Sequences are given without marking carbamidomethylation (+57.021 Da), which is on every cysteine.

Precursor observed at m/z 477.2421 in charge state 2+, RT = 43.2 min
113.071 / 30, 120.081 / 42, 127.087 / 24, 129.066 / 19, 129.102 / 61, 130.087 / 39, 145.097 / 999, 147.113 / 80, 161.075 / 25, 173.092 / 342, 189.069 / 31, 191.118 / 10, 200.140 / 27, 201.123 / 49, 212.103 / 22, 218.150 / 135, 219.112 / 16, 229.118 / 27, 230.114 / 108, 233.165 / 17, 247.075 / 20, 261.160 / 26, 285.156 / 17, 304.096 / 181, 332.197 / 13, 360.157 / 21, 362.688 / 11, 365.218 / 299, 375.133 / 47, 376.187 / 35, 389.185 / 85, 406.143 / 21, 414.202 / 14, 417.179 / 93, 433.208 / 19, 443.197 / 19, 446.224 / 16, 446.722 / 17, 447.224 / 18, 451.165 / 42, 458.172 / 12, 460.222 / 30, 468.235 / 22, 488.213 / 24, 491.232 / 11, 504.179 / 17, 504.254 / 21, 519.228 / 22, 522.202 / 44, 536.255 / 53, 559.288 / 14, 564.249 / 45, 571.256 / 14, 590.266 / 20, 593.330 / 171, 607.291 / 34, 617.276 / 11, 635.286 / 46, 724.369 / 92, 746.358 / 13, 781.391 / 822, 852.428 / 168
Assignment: TAGMDIFAK
Conf.: very high, 99%
Modified residues: none | Molecular formula: C42H68N10O13S | Share of listed intensity explained: 85% | Backbone bonds with an ion: 7 of 8 | Organism: Homo sapiens
Ions assigned: {"a2+": 145.10, "y7+": 781.39, "b2+": 173.09, "y3+": 365.22, "int(GMD)": 304.10, "y5+": 593.33, "y8+": 852.43, "y2+": 218.15, "b3+": 230.11, "int(GMDI)": 417.18, "y6+": 724.37, "y1+": 147.11, "y1-H2O+": 129.10, "y2-NH3+": 201.12, "int(AGMD)": 375.13, "imm. F": 120.08, "y1-NH3+": 130.09, "int(DIF)": 376.19, "int(GM)": 189.07, "y2-H2O+": 200.14, "int(DI)": 229.12, "int(IF)": 261.16, "int(GM-CO)": 161.08, "b3-H2O+": 212.10, "p-H2O++": 468.24, "int(MDI)": 360.16, "int(MD)": 247.08, "int(AG)": 129.07, "int(DIFA)": 447.22, "int(IF-CO)": 233.17, "int(FA)": 219.11, "b6-H2O+": 571.26, "int(IFA)": 332.20, "b5-H2O+": 458.17, "y6++": 362.69, "int(FA-CO)": 191.12}

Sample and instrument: The sample under study is from Homo sapiens. The spectra were recorded with HCD fragmentation.